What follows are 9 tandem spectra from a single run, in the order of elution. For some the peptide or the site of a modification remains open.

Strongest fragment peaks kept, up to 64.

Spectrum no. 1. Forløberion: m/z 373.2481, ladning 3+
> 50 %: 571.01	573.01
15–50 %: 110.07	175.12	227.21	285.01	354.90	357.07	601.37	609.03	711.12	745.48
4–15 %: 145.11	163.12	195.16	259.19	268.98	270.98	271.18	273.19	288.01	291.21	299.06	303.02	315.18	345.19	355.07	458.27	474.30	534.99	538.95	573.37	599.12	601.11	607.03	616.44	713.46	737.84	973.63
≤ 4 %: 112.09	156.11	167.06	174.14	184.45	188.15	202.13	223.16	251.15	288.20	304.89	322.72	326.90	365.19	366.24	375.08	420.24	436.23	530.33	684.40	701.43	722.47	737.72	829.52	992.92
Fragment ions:
175.12	y1
288.20	y2
474.30	y4
573.37	y5
701.43	y6
273.19	b2++
322.72	b3++
366.24	b4++
271.18	y2-NH3
684.40	y6-NH3
713.46	b4-H2O
616.44	a3
112.09	imm. R-NH3
145.11	intact tag
Likeliest peptide: [iTRAQ4plex]-K[iTRAQ4plex]QVSVLR, strong
Calculated monoisotopic mass: 1116.7223 Da
Intensity explained: 13%
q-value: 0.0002

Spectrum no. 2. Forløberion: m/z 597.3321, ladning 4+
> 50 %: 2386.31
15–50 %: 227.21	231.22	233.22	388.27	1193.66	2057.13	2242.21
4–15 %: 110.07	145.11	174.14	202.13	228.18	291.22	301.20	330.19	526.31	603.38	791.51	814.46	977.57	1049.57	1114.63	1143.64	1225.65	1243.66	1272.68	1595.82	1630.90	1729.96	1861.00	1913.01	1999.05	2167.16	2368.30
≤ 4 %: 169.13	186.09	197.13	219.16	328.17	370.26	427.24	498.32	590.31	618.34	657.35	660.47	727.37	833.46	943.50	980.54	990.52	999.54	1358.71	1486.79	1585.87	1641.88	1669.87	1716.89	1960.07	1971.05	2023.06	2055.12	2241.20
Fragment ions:
291.22	y1
388.27	y2
660.47	y3
791.51	y4
977.57	y6
1114.63	y7
1243.66	y8
1358.71	y9
1630.90	y10
1729.96	y11
1861.00	y12
1960.07	y13
980.54	y13++
2057.13	y14
202.13	b1
330.19	b2
427.24	b3
526.31	b4
657.35	b5
1143.64	b8
1272.68	b9
1595.82	b12
1999.05	b14
370.26	y2-H2O
1225.65	y8-H2O
2167.16	y15-H2O
174.14	a1
498.32	a4
1971.05	a14
1193.66	precursor++
2386.31	precursor
169.13	PV-CO internal
197.13	PV internal
328.17	PVM internal
590.31	GEMK[iTRAQ4plex] internal
618.34	MVK[iTRAQ4plex]D internal
814.46	PVMVK[iTRAQ4plex]D internal
110.07	imm. H
145.11	intact tag
Likeliest peptide: [iTRAQ4plex]-GQPVMVK[iTRAQ4plex]DEHGEMK[iTRAQ4plex]PK[iTRAQ4plex], very strong
Calculated monoisotopic mass: 2385.2996 Da
Intensity explained: 69%
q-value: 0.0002

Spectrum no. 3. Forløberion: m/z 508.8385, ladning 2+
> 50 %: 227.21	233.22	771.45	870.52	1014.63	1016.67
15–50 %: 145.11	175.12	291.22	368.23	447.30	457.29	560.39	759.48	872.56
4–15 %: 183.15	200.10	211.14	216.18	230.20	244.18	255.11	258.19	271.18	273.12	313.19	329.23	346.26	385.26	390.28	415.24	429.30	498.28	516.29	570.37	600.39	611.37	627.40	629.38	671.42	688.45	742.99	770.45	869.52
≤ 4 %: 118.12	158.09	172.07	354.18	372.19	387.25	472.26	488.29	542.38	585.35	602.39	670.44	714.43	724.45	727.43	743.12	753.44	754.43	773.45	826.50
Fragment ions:
291.22	y1
390.28	y2
447.30	y3
560.39	y4
688.45	y5
759.48	y6
258.19	b1
329.23	b2
457.29	b3
570.37	b4
627.40	b5
542.38	y4-H2O
671.42	y5-NH3
230.20	a1
429.30	a3
1016.67	precursor
313.19	AQI internal
145.11	intact tag
Likeliest peptide: [iTRAQ4plex]-LAQIGVK[iTRAQ4plex], very strong
Calculated monoisotopic mass: 1015.6634 Da
Intensity explained: 36%
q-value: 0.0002
Probably mixed in: [iTRAQ4plex]-VGNTLPIR, charge 2, m/z 507.32; its peaks: y1 175.12, y3 385.26, b3 415.24, b4 516.29, b5 629.38, y7 770.45

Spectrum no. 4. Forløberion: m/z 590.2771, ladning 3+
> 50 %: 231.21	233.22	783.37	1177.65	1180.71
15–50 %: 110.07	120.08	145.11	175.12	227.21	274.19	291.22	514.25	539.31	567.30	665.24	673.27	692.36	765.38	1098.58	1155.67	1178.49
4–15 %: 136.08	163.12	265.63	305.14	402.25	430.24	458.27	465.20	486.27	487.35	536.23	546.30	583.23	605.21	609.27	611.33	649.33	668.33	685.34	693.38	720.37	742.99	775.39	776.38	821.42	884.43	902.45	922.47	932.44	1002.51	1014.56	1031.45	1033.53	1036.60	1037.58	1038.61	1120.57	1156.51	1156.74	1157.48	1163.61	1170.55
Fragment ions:
175.12	y1
274.19	y2
486.27	y4
649.33	y5
720.37	y6
821.42	y7
673.27	b4
932.44	y8-NH3
609.27	b4-CH4SO
1031.45	b7-H2O
110.07	imm. H
120.08	imm. F
136.08	imm. Y
145.11	intact tag
Likeliest peptide: [iTRAQ4plex]-M[Oxidation]EHDFQTAYPDVR, very strong
Calculated monoisotopic mass: 1767.8008 Da
Intensity explained: 18%
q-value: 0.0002

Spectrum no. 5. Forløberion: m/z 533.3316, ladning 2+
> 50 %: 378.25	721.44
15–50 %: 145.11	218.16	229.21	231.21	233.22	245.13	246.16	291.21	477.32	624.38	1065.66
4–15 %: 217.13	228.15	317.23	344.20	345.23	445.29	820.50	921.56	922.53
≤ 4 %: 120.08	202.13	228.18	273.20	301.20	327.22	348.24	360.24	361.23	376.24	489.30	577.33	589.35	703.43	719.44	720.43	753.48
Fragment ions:
291.21	y1
378.25	y2
477.32	y3
624.38	y4
721.44	y5
361.23	y5++
820.50	y6
246.16	b1
345.23	b2
589.35	b4
273.20	y1-H2O
360.24	y2-H2O
703.43	y5-H2O
327.22	b2-H2O
218.16	a1
317.23	a2
1065.66	precursor
217.13	PF-CO internal
245.13	PF internal
344.20	VPF internal
120.08	imm. F
145.11	intact tag
Likeliest peptide: [iTRAQ4plex]-TVPFVSK[iTRAQ4plex], very strong
Calculated monoisotopic mass: 1064.6474 Da
Intensity explained: 75%
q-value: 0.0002

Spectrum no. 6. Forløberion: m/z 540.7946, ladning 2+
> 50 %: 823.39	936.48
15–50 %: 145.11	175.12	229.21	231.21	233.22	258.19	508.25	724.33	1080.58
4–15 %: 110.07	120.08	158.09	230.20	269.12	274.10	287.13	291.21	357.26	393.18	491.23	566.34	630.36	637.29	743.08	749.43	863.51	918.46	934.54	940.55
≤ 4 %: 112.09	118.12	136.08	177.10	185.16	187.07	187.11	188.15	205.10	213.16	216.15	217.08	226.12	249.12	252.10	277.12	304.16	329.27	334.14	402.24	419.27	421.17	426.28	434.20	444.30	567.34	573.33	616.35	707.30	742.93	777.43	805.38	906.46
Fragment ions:
175.12	y1
304.16	y2
508.25	y4
637.29	y5
724.33	y6
823.39	y7
258.19	b1
357.26	b2
444.30	b3
573.33	b4
630.36	b5
777.43	b6
906.46	b7
158.09	y1-NH3
287.13	y2-NH3
434.20	y3-NH3
491.23	y4-NH3
707.30	y6-NH3
805.38	y7-H2O
426.28	b3-H2O
230.20	a1
329.27	a2
749.43	a6
1080.58	precursor
274.10	SEG internal
334.14	EGF internal
421.17	SEGF internal
112.09	imm. R-NH3
120.08	imm. F
145.11	intact tag
Likeliest peptide: [iTRAQ4plex]-LVSEGFER, very strong
Calculated monoisotopic mass: 1079.5733 Da
Intensity explained: 52%
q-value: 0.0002

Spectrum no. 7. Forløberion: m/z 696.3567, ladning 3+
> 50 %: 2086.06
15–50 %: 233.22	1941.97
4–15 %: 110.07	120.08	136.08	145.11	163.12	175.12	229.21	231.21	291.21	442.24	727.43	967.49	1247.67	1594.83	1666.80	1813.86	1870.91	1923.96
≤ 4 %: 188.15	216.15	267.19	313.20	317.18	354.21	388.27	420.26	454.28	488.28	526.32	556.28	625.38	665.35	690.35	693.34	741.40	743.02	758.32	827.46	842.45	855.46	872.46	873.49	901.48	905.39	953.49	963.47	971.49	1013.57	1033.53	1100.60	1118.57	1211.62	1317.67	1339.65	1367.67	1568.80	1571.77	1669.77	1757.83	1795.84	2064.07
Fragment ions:
175.12	y1
953.49	y8
872.46	b7
1247.67	b10
1568.80	y13-H2O
690.35	precursor-H2O+++
110.07	imm. H
136.08	imm. Y
145.11	intact tag
Likeliest peptide: [iTRAQ4plex]-GIEGIEEVYINGDLEHR, moderate

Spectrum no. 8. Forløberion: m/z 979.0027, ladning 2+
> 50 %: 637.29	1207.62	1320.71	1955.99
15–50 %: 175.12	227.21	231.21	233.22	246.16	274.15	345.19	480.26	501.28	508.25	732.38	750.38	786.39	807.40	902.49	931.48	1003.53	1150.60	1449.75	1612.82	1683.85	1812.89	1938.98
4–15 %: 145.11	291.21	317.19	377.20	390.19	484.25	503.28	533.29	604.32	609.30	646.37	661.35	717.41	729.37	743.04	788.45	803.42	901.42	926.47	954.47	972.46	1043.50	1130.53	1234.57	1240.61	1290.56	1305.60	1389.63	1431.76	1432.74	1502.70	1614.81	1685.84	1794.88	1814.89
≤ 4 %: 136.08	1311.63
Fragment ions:
175.12	y1
533.29	y5
646.37	y6
717.41	y7
788.45	y8
902.49	y9
1003.53	y10
1150.60	y11
1207.62	y12
604.32	y12++
1320.71	y13
1449.75	y14
1612.82	y15
274.15	b1
345.19	b2
508.25	b3
637.29	b4
750.38	b5
807.40	b6
954.47	b7
1240.61	b10
1311.63	b11
1432.74	y14-NH3
246.16	a1
317.19	a2
480.26	a3
609.30	a4
926.47	a7
136.08	imm. Y
145.11	intact tag
Likeliest peptide: [iTRAQ4plex]-EAYELGFTNAAIGAMVR, very strong
Calculated monoisotopic mass: 1955.9897 Da
Intensity explained: 58%
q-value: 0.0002

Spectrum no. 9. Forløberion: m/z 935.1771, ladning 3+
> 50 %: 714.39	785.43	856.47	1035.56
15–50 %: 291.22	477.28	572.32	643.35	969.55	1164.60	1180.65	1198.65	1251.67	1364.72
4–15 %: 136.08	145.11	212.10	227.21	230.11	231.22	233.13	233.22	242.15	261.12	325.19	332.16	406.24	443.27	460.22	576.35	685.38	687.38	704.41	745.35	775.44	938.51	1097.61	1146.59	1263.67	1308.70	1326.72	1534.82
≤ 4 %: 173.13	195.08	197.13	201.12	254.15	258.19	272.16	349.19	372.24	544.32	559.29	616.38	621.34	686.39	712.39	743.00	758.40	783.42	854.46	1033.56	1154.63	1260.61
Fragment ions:
291.22	y1
406.24	y2
477.28	y3
576.35	y4
704.41	y5
775.44	y6
938.51	y7
1035.56	y8
1164.60	y9
1263.67	y10
1364.72	y11
1534.82	y13
258.19	b1
372.24	b2
443.27	b3
572.32	b4
643.35	b5
714.39	b6
785.43	b7
856.47	b8
969.55	b9
1097.61	b10
1198.65	b11
1326.72	b13
686.39	y5-H2O
687.38	y5-NH3
1146.59	y9-H2O
1180.65	b11-H2O
1308.70	b13-H2O
544.32	a4
173.13	TV-CO internal
201.12	TV internal
212.10	QT-H2O internal
230.11	QT internal
233.13	PY-CO internal
242.15	LQ internal
254.15	GIT-H2O internal
261.12	PY internal
272.16	GIT internal
332.16	PYA internal
460.22	PYAQ internal
559.29	PYAQV internal
136.08	imm. Y
145.11	intact tag
Likeliest peptide: [iTRAQ4plex]-LNAEAAAALQTAGITVEPYAQVADK[iTRAQ4plex], very strong
Calculated monoisotopic mass: 2802.5007 Da
Intensity explained: 88%
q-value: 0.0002

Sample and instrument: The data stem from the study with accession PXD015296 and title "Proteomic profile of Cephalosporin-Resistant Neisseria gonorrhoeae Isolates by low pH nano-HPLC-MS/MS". The sample comes from Neisseria gonorrhoeae. The study compares the whole-cell proteomes of three extended-spectrum cephalosporin-resistant Neisseria gonorrhoeae clinical isolates with the susceptible reference strain ATCC 49226 to explore resistance mechanisms. All four strains were labelled with iTRAQ 4plex, mixed, and fractionated by high-pH reversed-phase chromatography before low-pH nano-LC-MS/MS. Experimental condition: material: cells; medium: GC agar; time: 20 h growth; extract: whole-cell lysate, tryptic peptides; itraq channels: reference strain ATCC 49226 (114) and three cephalosporin-resistant clinical isolates (115, 116, 117). The digesting enzyme was trypsin. These spectra were measured on Q Exactive.